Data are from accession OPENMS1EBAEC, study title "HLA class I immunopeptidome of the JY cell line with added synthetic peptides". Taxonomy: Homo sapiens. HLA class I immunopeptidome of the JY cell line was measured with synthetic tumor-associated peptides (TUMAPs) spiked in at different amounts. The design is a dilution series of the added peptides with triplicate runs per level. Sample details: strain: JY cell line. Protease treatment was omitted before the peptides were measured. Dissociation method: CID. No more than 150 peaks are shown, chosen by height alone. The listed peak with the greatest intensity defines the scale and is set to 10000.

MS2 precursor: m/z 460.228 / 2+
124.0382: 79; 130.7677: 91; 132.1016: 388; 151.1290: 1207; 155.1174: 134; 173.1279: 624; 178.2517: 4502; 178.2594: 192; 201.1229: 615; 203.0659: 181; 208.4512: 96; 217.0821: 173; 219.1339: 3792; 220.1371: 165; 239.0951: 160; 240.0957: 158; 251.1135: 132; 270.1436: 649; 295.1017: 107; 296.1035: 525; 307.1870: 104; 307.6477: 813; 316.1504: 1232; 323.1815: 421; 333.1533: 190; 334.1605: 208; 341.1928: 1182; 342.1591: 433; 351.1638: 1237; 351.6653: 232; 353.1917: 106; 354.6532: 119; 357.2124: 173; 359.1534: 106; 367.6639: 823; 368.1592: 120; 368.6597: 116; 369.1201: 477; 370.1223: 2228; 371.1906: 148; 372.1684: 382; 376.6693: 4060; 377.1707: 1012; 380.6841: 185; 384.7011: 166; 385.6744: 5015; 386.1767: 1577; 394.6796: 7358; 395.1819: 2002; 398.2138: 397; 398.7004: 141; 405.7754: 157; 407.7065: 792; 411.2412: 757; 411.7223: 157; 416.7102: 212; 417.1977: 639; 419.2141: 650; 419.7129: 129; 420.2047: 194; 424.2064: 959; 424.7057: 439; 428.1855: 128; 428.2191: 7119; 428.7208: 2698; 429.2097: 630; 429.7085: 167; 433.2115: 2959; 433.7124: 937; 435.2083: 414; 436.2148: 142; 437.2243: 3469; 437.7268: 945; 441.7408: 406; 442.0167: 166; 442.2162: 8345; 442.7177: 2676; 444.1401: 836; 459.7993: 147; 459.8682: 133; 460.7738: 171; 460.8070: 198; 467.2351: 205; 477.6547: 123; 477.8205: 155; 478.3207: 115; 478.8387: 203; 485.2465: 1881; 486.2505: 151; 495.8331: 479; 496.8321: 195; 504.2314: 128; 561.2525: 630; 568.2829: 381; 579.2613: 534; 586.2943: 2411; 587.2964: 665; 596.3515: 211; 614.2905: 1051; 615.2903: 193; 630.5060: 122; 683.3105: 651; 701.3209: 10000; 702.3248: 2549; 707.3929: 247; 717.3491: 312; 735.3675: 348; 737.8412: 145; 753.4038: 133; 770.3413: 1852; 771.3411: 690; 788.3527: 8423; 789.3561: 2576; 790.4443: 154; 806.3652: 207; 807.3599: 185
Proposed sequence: SPRGSTDSL 0.99
Mods: none
Calculated mass: 918.4407 Da
Bond coverage: 8 of 8
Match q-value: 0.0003
Protein: SH2B adapter protein 3 (SH2B3, Q9UQQ2)
Species: Homo sapiens
Observed mass: 918.441 Da
Residues whose order the peaks leave open: none
Annotated peaks:
132.10  y1 +L
219.13  y2 +S
334.16  y3 +D
435.21  y4 +T
579.26  y6 +GS
735.37  y7 +R
416.71  y8(2+) +P
341.19  b3 +SPR
398.21  b4 +G
485.25  b5 +S
586.29  b6 +T
701.32  b7 +D
351.16  b7(2+)
788.35  b8 +S
394.68  b8(2+)
201.12  y2-H2O
316.15  y3-H2O
417.20  y4-H2O
504.23  y5-H2O
561.25  y6-H2O
717.35  y7-H2O
407.71  y8-H2O(2+)
323.18  b3-H2O
467.24  b5-H2O
568.28  b6-H2O
683.31  b7-H2O
342.16  b7-H2O(2+)
770.34  b8-H2O
385.67  b8-H2O(2+)
203.07  int. DS
217.08  int. TD
614.29  int. PRGSTD
220.14  y2 13C
351.67  b7(2+) 13C
386.18  b8-H2O(2+) 13C
395.18  b8(2+) 13C
436.21  y4 13C
486.25  b5 13C
587.30  b6 13C
615.29  int. PRGSTD 13C
702.32  b7 13C
771.34  b8-H2O 13C
789.36  b8 13C